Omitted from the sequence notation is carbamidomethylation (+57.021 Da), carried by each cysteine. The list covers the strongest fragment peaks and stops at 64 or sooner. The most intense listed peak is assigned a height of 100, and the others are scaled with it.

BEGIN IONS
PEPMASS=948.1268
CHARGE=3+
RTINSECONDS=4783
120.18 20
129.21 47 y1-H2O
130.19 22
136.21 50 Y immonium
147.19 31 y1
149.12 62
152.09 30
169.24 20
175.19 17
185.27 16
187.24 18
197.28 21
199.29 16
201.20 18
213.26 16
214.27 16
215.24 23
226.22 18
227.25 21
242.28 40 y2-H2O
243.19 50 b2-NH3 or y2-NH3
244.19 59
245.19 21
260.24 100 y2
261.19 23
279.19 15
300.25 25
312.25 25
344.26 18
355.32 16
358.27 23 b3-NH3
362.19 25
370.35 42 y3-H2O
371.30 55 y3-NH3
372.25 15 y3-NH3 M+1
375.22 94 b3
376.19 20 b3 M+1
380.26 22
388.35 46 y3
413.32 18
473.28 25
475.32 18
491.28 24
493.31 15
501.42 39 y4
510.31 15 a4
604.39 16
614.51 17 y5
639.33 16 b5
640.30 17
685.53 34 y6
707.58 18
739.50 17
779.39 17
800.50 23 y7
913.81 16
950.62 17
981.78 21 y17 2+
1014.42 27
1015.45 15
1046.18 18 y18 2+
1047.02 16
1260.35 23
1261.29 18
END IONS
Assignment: MQDYTLEAEEGRDMM(ox)LLDALIQLK
Chance of being right: 0.55
Runners-up: MQDYTLEAEEGRDM(ox)MLLDALIQLK, 0.40
Source protein: Succinate dehydrogenase iron-sulfur subunit (sdhB, A0A9Q6ZQC3) | Position in protein: 20-43 | Protein's organism: Escherichia coli | Measured neutral mass: 2841.359 Da

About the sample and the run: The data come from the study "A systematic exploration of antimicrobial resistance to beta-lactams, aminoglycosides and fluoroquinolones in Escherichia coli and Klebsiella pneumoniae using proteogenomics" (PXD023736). This one is from Escherichia coli. Clinical Escherichia coli and Klebsiella pneumoniae isolates were profiled by whole genome sequencing, broth microdilution susceptibility testing and shotgun proteomics to see which antimicrobial resistance proteins can be detected by LC-MS/MS and explain resistance to beta-lactams, aminoglycosides and fluoroquinolones. Protein abundances, including porins, were compared between resistant and susceptible isolates. Sample details: material: cell pellet; medium: Mueller-Hinton II broth; time: overnight culture. The peptides result from digestion with trypsin. Setup: Orbitrap Fusion Lumos, HCD. The fragment scans are low resolution (about ±0.5 m/z).